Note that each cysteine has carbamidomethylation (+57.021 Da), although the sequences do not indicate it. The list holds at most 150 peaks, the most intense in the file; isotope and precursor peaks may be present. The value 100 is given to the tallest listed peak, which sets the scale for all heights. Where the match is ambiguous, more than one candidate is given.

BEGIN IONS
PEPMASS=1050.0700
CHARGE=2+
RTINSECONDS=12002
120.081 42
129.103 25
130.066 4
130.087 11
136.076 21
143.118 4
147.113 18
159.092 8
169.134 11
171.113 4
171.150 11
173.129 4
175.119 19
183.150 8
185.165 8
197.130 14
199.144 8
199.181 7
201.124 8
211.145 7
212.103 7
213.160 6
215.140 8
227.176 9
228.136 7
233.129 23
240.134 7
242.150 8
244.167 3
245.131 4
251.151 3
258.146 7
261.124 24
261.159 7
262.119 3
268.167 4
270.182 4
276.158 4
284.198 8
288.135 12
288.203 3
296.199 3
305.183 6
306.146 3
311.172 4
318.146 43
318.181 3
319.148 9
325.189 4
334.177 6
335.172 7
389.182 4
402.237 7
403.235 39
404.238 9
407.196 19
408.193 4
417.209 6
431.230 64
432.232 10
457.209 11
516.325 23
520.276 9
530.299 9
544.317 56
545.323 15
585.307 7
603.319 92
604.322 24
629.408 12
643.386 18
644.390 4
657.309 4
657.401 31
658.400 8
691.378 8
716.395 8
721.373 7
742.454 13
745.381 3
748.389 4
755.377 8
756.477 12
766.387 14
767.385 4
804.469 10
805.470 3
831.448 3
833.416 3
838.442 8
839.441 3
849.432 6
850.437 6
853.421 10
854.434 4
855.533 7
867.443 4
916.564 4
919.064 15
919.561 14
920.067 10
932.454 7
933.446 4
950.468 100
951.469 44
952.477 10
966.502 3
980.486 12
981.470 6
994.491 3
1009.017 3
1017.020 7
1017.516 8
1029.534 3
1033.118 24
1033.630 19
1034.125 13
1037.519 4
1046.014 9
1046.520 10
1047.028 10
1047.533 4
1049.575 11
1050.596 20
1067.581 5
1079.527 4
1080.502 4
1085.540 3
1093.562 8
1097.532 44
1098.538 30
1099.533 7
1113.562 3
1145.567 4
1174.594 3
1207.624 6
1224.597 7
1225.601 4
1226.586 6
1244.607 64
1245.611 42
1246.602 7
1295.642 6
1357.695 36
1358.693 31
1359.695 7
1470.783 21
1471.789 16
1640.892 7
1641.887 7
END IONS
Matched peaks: 147.113: y1 | 276.158: y2 | 407.196: y3 | 603.319: y5 | 766.387: y6 | 853.421: y7 | 950.468: y8 | 1097.532: y9 | 1244.607: y10 | 1357.695: y11 | 1470.783: y12 | 1640.892: y14 | 199.144: b2 | 296.199: b3 | 742.454: b7 | 855.533: b8 | 129.103: y1-18 | 130.087: y1-17 | 258.146: y2-18 | 389.182: y3-18 | 585.307: y5-18 | 932.454: y8-18 | 1079.527: y9-18 | 1080.502: y9-17 | 1226.586: y10-18 | 171.150: a2 | 143.118: internal-GL-28 | 169.134: internal-VP-28 | 171.113: internal-GL | 197.130: internal-VP | 199.181: internal-LL-28 | 227.176: internal-LL | 233.129: internal-PY-28 | 245.131: internal-FP | 261.124: internal-PY | 261.159: internal-IF | 284.198: internal-GLL | 318.146: internal-PYG | 334.177: internal-YGL | 431.230: internal-PYGL | 544.317: internal-PYGLL | 657.401: internal-PYGLLI | 120.081: immonium F | 136.076: immonium Y | 319.148: internal-PYG 13C | 432.232: internal-PYGL 13C | 545.323: internal-PYGLL 13C | 604.322: y5 13C | 658.400: internal-PYGLLI 13C | 767.385: y6 13C | 951.469: y8 13C | 952.477: y8 13C2 | 1098.538: y9 13C | 1099.533: y9 13C2 | 1245.611: y10 13C | 1358.693: y11 13C | 1359.695: y11 13C2 | 1471.789: y12 13C | 1641.887: y14 13C
Potential peptides:
  VVPYGLLIFFPSYPVMEK - 99%
Molecular formula: C105H155N19O24S
Error: +2.0 ppm
Source protein: Regulator of telomere elongation helicase 1 (RTEL1, Q9NZ71)
Protein positions: 551-568
Protein's organism: Homo sapiens
Neutral mass: 2098.125 Da
Order not shown by the fragments: G5-L6, P14-V15

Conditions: The sample is from Homo sapiens. The sample: run type: fraction series; strain: HEK293; material: cells; dose: 250 µg peptide; fraction: 05. Peptides were produced with trypsin as the protease. These are HCD spectra.